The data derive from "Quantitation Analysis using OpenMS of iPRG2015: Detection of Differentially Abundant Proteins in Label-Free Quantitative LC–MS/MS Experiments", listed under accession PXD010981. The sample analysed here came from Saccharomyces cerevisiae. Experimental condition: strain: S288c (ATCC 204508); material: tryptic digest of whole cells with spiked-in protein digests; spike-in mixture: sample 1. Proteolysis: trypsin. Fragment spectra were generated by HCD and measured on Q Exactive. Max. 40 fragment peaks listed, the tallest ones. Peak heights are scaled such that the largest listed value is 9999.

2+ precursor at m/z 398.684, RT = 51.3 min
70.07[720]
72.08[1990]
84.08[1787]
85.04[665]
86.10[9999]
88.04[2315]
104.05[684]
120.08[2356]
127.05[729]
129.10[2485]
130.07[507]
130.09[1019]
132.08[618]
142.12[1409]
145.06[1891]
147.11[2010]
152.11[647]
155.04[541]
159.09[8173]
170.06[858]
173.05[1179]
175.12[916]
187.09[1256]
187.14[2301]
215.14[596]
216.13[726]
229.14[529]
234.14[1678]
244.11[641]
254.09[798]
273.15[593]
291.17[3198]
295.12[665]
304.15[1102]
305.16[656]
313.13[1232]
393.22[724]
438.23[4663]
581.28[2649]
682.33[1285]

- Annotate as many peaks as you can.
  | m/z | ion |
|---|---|
| 84.08 | immonium K-NH3 |
| 88.04 | a1 |
| 120.08 | immonium F |
| 129.10 | y1-H2O |
| 130.09 | y1-NH3 |
| 145.06 | a2 |
| 147.11 | y1 |
| 155.04 | b2-H2O |
| 159.09 | immonium W |
| 173.05 | b2 |
| 216.13 | y2-H2O |
| 234.14 | y2 |
| 244.11 | internal-GW |
| 273.15 | y3-H2O |
| 291.17 | y3 |
| 304.15 | y5-NH3++ |
| 438.23 | y4 |

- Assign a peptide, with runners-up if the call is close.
  DGWFGSK
Estimated confidence: 99%